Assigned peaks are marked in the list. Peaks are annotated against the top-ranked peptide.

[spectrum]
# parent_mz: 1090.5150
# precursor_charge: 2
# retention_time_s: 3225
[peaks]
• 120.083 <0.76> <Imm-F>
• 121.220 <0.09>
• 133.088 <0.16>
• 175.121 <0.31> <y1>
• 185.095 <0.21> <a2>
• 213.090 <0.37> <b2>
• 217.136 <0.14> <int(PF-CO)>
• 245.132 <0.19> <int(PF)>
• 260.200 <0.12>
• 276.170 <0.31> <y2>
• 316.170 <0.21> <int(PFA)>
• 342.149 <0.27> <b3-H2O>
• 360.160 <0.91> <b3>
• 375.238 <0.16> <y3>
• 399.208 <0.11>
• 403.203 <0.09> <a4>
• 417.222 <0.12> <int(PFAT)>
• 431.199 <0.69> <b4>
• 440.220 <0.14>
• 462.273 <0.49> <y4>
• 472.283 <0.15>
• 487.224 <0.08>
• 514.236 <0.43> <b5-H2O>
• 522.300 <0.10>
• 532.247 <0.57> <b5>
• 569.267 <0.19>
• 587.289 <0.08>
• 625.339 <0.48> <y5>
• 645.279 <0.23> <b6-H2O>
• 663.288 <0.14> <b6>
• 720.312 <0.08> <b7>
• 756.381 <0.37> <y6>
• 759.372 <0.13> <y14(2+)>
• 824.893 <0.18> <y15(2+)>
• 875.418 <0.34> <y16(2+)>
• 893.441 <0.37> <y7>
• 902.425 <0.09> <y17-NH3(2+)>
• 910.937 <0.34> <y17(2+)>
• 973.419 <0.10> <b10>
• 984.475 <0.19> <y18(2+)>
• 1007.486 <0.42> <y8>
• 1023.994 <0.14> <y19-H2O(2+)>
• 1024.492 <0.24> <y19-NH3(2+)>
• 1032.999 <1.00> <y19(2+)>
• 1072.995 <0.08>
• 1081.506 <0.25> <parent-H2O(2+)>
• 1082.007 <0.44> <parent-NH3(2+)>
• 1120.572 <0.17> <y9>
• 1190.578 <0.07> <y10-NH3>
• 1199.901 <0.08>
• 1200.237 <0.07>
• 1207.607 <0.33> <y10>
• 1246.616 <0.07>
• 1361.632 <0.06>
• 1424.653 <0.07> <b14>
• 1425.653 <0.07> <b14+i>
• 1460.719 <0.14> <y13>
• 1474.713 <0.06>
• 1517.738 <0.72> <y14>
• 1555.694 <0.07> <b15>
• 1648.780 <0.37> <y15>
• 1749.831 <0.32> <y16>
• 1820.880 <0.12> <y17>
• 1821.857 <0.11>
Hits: {"DPFATMGN[Ammonia-loss]GVSLNHMYSVTR": "moderate, 70%"}

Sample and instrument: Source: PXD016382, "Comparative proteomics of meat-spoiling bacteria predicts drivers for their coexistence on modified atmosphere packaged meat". Experimental condition: material: bacterial cells; medium: meat simulation medium; time: exponential growth phase. Proteolytic enzyme: trypsin. Instrument: Q Exactive HF-X (fragmentation by HCD).